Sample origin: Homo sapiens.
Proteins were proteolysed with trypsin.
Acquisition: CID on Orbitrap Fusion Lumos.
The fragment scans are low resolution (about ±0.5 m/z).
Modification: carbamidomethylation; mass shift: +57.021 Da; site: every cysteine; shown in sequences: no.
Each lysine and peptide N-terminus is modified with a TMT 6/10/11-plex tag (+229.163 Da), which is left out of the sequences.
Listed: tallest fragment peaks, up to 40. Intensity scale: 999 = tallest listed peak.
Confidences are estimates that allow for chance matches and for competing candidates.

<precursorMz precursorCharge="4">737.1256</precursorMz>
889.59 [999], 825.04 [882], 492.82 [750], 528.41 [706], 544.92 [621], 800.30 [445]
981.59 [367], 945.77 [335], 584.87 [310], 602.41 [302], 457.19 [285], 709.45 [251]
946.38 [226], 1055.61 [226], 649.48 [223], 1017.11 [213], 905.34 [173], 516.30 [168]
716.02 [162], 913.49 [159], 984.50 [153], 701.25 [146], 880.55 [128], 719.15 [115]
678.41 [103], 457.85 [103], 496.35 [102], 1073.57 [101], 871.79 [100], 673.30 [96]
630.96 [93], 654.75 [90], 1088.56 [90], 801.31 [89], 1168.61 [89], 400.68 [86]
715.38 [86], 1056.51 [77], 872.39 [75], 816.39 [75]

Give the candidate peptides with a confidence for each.
1. LDQDVLAALECADVDPHQFPAVHR (very high, 99%)

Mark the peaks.
b7++ (492.82), y8++ (496.35), b8++ (528.41), y9++ (544.92), b9++ (584.87), y10++ (602.41), y17+++ (654.75), a4 (673.30), y18+++ (678.41), b4 (701.25), y12++ (709.45), b5 (800.30), b5 isotope (801.31), y14++ (825.04), b14++ (871.79), y15-H2O++ (880.55), y15++ (889.59), b6 (913.49), y16++ (945.77), y17++ (981.59), b7 (984.50), y18++ (1017.11), b8 (1055.61), b8 isotope (1056.51), y19++ (1073.57), y9 (1088.56), b9 (1168.61)

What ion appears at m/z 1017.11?
m/z 1017.11: y18++, the last 18 residues (AALECADVDPHQFPAVHR), charge 2+.